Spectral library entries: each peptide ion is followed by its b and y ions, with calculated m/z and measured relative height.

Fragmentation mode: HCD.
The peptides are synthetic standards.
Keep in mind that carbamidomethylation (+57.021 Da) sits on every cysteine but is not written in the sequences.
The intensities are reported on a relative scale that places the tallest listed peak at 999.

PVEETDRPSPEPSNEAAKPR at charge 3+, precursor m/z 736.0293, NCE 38
175.119(50)(y1) 197.128(351)(b2)
272.172(157)(y2) 326.171(103)(b3)
400.267(46)(y3) 436.733(19)(y8(2+))
455.214(39)(b4) 471.304(85)(y4)
485.259(130)(y9(2+)) 506.241(27)(b9(2+))
542.341(210)(y5) 598.307(21)(y11(2+))
619.288(29)(b11(2+)) 671.383(74)(y6)
768.400(295)(y14(2+)) 785.426(95)(y7)
825.913(60)(y15(2+)) 827.389(35)(b7)
872.458(142)(y8) 876.437(200)(y16(2+))
940.958(278)(y17(2+)) 969.511(405)(y9)
1005.480(999)(y18(2+)) 1011.474(53)(b9)
1055.014(418)(y19(2+)) 1098.554(19)(y10)
1195.607(52)(y11) 1237.570(106)(b11)
1282.639(22)(y12) 1379.691(118)(y13)

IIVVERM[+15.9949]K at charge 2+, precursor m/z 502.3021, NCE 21
147.113(47)(y1) 227.175(547)(b2)
294.148(20)(y2) 326.244(190)(b3)
339.684(19)(y5(2+)) 389.218(706)(y6(2+))
425.312(47)(b4) 445.760(195)(y7(2+))
450.249(136)(y3) 554.355(43)(b5)
579.292(151)(y4) 678.360(319)(y5)
710.456(17)(b6) 777.429(999)(y6)
890.513(31)(y7)

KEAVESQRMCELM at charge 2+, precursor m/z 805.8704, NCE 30
150.058(150)(y1) 258.145(217)(b2)
263.142(88)(y2) 329.182(273)(b3)
428.250(215)(b4) 557.293(130)(b5)
610.282(171)(b10(2+)) 644.325(138)(b6)
674.803(999)(b11(2+)) 731.345(665)(b12(2+))
839.357(133)(y6) 1054.448(570)(y8)
1183.490(771)(y9) 1282.559(311)(y10)
1353.596(692)(y11) 1482.639(238)(y12)

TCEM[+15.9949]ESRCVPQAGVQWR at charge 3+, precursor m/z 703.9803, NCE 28
175.119(40)(y1) 262.086(224)(b2)
361.198(28)(y2) 391.128(72)(b3)
455.673(44)(b7(2+)) 471.251(664)(y8(2+))
489.257(55)(y3) 535.689(408)(b8(2+))
538.164(15)(b4) 585.223(176)(b9(2+))
588.325(41)(y4) 633.749(15)(b10(2+))
645.347(261)(y5) 667.206(12)(b5)
678.851(14)(y11(2+)) 697.779(35)(b11(2+))
716.384(390)(y6) 722.367(129)(y12(2+))
733.297(47)(b12(2+)) 761.808(14)(b13(2+))
786.889(127)(y13(2+)) 844.442(134)(y7)
860.406(234)(y14(2+)) 924.928(451)(y15(2+))
941.495(999)(y8) 1004.943(30)(y16(2+))
1070.370(65)(b8) 1169.438(316)(b9)

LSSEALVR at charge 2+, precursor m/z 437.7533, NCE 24
201.123(404)(b2) 337.695(48)(y6(2+))
674.383(999)(y6) 761.415(991)(y7)

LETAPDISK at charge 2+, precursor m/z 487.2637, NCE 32
147.113(42)(y1) 234.145(148)(y2)
243.134(539)(b2) 280.158(105)(y5(2+))
315.676(20)(y6(2+)) 344.182(70)(b3)
347.229(162)(y3) 415.219(7)(b4)
462.256(51)(y4) 559.309(905)(y5)
627.298(7)(b6) 630.346(221)(y6)
731.393(999)(y7) 860.436(209)(y8)

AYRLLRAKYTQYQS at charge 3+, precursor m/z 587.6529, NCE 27
106.050(112)(y1) 234.108(186)(y2)
235.108(15)(b2) 387.243(17)(b6(2+))
391.209(8)(b3) 397.172(57)(y3)
422.761(12)(b7(2+)) 486.809(30)(b8(2+))
568.340(45)(b9(2+)) 618.864(73)(b10(2+))
682.893(754)(b11(2+)) 764.425(999)(b12(2+))
828.454(225)(b13(2+))

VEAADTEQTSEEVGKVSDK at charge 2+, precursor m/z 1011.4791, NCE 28
147.113(79)(y1) 229.118(300)(b2)
262.140(138)(y2) 300.155(315)(b3)
349.172(628)(y3) 371.193(78)(b4)
448.240(369)(y4) 486.219(187)(b5)
576.335(85)(y5) 587.267(160)(b6)
633.357(477)(y6) 716.310(155)(b7)
732.425(227)(y7) 768.873(353)(y14(2+))
826.386(314)(y15(2+)) 844.368(175)(b8)
861.468(175)(y8) 861.905(402)(y16(2+))
897.424(999)(y17(2+)) 961.945(242)(y18(2+))
990.510(182)(y9) 1077.542(349)(y10)
1161.491(81)(b11) 1178.590(420)(y11)
1290.533(84)(b12) 1306.649(265)(y12)
1435.691(166)(y13) 1536.739(62)(y14)
1651.766(67)(y15) 1673.786(142)(b16)